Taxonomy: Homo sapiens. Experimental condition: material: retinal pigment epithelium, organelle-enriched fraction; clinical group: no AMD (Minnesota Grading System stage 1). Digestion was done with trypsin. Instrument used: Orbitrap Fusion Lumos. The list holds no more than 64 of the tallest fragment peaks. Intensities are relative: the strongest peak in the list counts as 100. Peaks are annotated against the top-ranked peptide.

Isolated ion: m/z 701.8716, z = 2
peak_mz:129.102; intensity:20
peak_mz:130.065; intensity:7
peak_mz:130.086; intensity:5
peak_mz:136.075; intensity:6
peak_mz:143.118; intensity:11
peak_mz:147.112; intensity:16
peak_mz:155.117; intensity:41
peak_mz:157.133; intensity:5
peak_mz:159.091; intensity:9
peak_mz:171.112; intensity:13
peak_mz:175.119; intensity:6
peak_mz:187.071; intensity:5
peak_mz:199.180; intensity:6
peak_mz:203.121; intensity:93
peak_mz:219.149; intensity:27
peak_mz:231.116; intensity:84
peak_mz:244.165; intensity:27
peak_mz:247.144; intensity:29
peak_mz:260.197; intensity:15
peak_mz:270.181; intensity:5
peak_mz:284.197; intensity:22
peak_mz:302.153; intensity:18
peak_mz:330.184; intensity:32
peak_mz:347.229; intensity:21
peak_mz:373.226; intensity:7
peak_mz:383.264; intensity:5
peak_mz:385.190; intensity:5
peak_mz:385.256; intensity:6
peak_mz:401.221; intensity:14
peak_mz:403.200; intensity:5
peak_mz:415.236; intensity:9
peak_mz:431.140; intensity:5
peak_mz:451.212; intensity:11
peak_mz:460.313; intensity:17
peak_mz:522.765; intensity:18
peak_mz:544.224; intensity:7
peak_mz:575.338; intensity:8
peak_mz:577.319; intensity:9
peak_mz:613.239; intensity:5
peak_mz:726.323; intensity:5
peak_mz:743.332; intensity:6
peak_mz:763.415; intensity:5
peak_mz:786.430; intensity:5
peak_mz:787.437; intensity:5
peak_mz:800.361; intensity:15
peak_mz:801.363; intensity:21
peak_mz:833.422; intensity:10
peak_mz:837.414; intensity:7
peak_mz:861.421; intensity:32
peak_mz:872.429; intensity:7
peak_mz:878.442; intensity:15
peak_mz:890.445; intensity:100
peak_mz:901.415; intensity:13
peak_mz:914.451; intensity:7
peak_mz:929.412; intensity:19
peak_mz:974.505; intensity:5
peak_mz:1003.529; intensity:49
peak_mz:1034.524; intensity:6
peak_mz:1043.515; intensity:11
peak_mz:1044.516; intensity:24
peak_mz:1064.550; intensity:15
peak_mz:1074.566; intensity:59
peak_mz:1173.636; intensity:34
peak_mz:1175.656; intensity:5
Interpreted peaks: 147.112 -> y1 +K; 244.165 -> y2 +P; 786.430 -> y7; 1043.515 -> y9 +PC[Carbamidomethyl]; 247.144 -> b2 +VF; 129.102 -> y1-H2O; 130.086 -> y1-NH3; 914.451 -> b8-NH3; 219.149 -> a2
Peptide call: VFLPC[Carbamidomethyl]TVNLDPK [0.90]
Chemical formula: C64H103N15O18S; Calculated mass: 1401.7326 Da; Precursor error: -2.8 ppm; Matched intensity: 13%; Bond coverage: 5 of 11; Species: Homo sapiens